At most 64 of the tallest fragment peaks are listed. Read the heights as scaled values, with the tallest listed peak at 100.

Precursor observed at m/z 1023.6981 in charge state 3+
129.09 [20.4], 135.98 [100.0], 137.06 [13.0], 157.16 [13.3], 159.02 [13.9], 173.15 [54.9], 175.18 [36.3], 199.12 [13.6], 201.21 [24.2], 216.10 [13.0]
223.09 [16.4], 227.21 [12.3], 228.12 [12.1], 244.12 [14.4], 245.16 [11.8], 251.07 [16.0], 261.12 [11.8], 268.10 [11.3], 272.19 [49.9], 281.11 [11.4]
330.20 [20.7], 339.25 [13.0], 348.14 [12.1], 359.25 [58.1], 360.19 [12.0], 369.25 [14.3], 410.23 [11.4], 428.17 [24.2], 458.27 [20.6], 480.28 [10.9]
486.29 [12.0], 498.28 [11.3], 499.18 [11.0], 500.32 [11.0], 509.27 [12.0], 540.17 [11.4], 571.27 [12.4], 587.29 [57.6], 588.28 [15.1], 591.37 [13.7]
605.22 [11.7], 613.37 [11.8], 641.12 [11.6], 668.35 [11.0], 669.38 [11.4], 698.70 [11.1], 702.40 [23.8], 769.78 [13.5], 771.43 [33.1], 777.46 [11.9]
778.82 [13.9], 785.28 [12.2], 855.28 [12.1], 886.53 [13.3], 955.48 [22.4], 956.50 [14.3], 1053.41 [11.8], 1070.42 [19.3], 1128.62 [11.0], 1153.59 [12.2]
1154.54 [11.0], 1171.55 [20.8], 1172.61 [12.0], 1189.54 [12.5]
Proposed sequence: unassigned

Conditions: Biological source: Mus musculus. Data acquired on Orbitrap Fusion Lumos. Expect fragment mass errors of up to 0.5 m/z.